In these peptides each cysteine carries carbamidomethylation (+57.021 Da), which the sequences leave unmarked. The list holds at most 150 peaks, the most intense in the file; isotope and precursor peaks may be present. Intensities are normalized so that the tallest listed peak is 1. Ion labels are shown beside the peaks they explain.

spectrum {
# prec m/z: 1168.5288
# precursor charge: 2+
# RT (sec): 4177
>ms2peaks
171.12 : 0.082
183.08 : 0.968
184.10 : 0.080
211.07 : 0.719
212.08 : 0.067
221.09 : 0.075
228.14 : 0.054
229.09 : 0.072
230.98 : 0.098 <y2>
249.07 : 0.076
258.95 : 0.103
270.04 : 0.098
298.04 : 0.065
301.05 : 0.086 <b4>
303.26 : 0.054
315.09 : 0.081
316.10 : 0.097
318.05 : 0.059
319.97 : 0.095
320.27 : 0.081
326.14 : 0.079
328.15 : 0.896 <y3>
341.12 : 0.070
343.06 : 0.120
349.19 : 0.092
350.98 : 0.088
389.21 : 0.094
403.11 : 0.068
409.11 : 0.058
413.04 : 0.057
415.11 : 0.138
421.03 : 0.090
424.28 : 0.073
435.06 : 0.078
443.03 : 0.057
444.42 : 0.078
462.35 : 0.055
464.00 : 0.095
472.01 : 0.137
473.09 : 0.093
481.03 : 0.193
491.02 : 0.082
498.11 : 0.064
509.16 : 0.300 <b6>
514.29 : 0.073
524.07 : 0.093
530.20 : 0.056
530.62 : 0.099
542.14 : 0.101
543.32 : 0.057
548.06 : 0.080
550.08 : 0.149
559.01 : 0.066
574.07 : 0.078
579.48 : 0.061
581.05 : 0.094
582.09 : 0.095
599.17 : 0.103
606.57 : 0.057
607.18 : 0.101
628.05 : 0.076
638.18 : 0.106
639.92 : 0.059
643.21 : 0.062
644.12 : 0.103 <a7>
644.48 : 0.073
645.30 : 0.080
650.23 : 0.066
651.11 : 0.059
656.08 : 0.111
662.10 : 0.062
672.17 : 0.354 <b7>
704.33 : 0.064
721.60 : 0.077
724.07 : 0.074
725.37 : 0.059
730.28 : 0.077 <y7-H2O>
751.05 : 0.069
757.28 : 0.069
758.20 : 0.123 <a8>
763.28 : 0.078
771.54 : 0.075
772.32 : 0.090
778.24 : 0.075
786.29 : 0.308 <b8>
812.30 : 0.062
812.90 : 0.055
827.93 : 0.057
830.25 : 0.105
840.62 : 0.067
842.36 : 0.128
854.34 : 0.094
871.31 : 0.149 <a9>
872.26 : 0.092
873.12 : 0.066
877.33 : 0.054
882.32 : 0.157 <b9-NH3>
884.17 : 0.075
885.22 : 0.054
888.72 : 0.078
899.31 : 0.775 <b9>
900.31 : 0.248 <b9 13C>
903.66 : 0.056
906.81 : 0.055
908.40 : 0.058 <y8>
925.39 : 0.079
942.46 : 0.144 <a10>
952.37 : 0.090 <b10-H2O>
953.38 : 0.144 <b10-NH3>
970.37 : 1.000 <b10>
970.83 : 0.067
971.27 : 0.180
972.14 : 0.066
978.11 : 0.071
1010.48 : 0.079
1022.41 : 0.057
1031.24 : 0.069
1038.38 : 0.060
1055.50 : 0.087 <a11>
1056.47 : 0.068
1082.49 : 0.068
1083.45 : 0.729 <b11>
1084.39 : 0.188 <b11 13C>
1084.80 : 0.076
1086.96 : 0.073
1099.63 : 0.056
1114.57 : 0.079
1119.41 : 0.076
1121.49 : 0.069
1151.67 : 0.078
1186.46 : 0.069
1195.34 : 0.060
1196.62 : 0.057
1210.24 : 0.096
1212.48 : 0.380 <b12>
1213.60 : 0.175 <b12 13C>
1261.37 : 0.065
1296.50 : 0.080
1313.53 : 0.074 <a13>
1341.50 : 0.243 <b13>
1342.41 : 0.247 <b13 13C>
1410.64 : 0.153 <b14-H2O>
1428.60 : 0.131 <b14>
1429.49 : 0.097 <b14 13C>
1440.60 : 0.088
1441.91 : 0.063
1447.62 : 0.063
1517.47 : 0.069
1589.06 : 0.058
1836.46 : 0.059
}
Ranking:
* GGEGAHYNLAIEESCTFGDPIV [near certain]
Chemical formula: C101H150N26O36S; Precursor error: +0.2 ppm; Bonds covered: 12 of 21; Residues the ladder does not order: G1-G4, A5-H6, C15-D19, I21-V22

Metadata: enzyme=trypsin. Fragmentation = HCD. MS2 resolution: low (0.5 m/z tolerance).